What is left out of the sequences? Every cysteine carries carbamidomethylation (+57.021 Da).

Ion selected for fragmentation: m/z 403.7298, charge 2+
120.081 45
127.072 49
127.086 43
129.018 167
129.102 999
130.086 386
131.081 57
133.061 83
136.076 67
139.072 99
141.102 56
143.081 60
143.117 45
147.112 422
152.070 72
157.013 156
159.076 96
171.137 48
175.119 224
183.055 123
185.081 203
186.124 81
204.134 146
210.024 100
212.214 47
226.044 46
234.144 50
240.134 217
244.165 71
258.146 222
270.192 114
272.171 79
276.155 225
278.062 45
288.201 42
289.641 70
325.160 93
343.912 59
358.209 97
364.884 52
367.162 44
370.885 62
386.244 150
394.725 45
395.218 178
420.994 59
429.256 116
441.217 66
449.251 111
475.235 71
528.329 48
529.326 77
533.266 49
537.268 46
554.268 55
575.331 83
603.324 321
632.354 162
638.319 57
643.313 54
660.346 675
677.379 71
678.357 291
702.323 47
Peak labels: no assignments
Best match: unassigned
Precursor neutral mass: 805.445 Da

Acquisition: This one is from Arabidopsis thaliana. Sample conditions: strain: Col-0; genotype: wild type; material: thylakoid grana fraction. The protease here was trypsin. The instrument was Q Exactive, and the fragmentation method was HCD.